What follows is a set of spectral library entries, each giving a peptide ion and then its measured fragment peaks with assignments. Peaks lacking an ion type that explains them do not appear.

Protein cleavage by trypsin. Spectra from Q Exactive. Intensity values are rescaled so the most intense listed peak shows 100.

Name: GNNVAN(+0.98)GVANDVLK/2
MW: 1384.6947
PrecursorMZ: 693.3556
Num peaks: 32
129.102 23 y1-H2O
130.086 9 y1-NH3
147.113 15 y1
155.045 12 b2-NH3
172.072 100 b2
186.123 36 NV-CO internal
214.118 9 NV internal
230.077 11 ND internal
244.095 6 AN(+0.98)G internal
258.119 20 a3
260.197 12 y2
268.103 10 b3-H2O
269.087 47 b3-NH3
272.122 8 N(+0.98)GV internal
286.114 70 b3
301.114 15 AND internal
329.145 14 NDV internal
343.162 14 VAN(+0.98)G internal
357.188 14 a4
359.265 16 y3
368.156 9 b4-NH3
385.183 9 b4
400.183 9 NVAN(+0.98) internal
474.293 9 y4
588.334 11 y5
659.368 21 y6
815.463 37 y8
913.461 7 y9-NH3
930.482 56 y9
983.522 10 y10-H2O
1001.521 80 y10
1100.590 6 y11
Estimated confidence: firm

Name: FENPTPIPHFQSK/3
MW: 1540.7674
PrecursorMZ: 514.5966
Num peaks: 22
120.081 100 Imm-F
129.102 35 y1-H2O
130.086 6 y1-NH3
147.113 7 y1
234.145 6 y2
249.123 41 a2
277.118 17 b2
313.151 3 NPT internal
341.145 5 ENP internal
344.194 3 y3-H2O
345.178 4 y3-NH3
362.205 3 y3
372.195 10 y6++
382.186 4 PHF internal
391.163 3 b3
509.272 15 y4
510.249 7 PHFQ internal
646.332 7 y5
725.374 6 y6-H2O
743.383 51 y6
856.474 2 y7
953.523 10 y8
Estimated confidence: firm

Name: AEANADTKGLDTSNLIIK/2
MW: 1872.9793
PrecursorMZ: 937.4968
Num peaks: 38
129.102 100 y1-H2O
130.087 33 y1-NH3
147.113 59 y1
173.092 43 a2
183.076 8 b2-H2O
201.087 91 b2
242.186 11 y2-H2O
257.124 19 ANA internal
260.197 72 y2
270.109 22 ADT-H2O internal
272.124 40 b3
288.119 12 ADT internal
297.119 15 EAN-H2O internal
301.114 9 NAD internal
315.129 16 EAN internal
315.166 17 SNL internal
368.156 8 b4-H2O
369.136 10 b4-NH3
373.281 25 y3
386.167 22 b4
416.217 11 ADTK internal
440.179 13 b5-NH3
457.204 24 b5
572.229 14 b6
655.276 8 b7-H2O
656.261 11 b7-NH3
673.269 10 b7
685.812 11 b14-H2O++
694.823 9 b14++
751.355 15 b15++
788.487 20 y7
971.472 12 b10
1073.634 41 y10
1086.509 12 b11
1201.719 13 y11
1302.778 11 y12
1388.629 12 b14
1417.781 9 y13
Estimated confidence: firm

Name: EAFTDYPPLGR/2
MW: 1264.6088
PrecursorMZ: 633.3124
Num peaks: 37
120.081 100 Imm-F
136.076 25 Imm-Y
143.118 5 LG-CO internal
158.093 4 y1-NH3
171.113 4 LG internal
173.092 29 a2
175.119 18 y1
183.076 13 b2-H2O
183.149 7 PL-CO internal
189.088 4 TD-CO internal
195.113 5 PP internal
199.072 5 TD-H2O internal
201.087 29 b2
211.144 5 PL internal
217.082 7 TD internal
221.128 11 FT-CO internal
231.114 10 FT-H2O internal
232.140 8 y2
233.127 3 YP-CO internal
249.123 9 FT internal
261.124 3 YP internal
270.169 6 y5++
308.197 4 PPL internal
328.195 9 y3-NH3
330.144 7 b3-H2O
346.140 12 FTD-H2O internal
364.151 9 FTD internal
380.145 4 TDY internal
425.251 4 y4-NH3
431.193 6 b4-H2O
442.277 24 y4
522.305 13 y5-NH3
539.330 97 y5
702.393 67 y6
817.420 20 y7
918.466 20 y8
1065.535 5 y9
Estimated confidence: firm